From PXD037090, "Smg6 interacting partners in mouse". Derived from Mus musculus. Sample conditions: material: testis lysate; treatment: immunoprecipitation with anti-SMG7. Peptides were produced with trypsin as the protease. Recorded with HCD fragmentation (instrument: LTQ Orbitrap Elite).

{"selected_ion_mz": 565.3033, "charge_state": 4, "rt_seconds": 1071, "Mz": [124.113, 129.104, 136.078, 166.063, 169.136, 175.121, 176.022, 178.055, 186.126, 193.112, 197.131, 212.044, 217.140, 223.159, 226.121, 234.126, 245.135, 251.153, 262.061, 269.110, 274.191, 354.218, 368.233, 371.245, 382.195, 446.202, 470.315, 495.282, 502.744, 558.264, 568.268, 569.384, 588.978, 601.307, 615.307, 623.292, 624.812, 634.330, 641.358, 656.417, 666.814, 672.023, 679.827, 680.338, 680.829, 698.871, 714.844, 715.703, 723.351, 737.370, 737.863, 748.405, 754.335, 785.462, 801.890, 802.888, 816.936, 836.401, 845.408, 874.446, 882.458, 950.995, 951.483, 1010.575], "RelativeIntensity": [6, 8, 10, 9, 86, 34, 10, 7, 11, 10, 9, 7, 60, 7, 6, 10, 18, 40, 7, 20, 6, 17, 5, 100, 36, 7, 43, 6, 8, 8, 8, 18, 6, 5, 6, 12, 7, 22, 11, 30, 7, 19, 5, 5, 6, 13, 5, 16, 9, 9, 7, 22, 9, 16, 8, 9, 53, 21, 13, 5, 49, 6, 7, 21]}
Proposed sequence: LMLHMHVDRDPQESVVPVR
Conf.: 0.90
Modified residues: none
Molecular formula: C97H160N30O28S2
Mass error: +16.9 ppm
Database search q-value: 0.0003
Source protein: Inositol 1,4,5-trisphosphate-gated calcium channel ITPR2 (Itpr2, Q9Z329)
Position in protein: 781-799
Residues whose order the peaks leave open: R9-D10, P11-Q12
Ions assigned: 169.136 internal VP-CO, 175.121 y1, 186.126 y3++, 197.131 internal VP, 217.140 a2, 223.159 internal LH-CO, 226.121 internal PQ, 245.135 b2, 251.153 internal LH, 269.110 internal HM, 274.191 y2, 354.218 y3-NH3, 371.245 y3, 382.195 b6++, 470.315 y4, 495.282 b4, 569.384 y5, 624.812 b10++, 634.330 y16+++, 641.358 y11++, 656.417 y6, 672.023 y17+++, 698.871 y12++, 715.703 y18+++, 737.370 b12++, 748.405 y13++, 785.462 y7, 801.890 b13++, 816.936 y14++, 836.401 b14-H2O++, 845.408 b14++, 882.458 y15++, 950.995 y16++, 1010.575 y9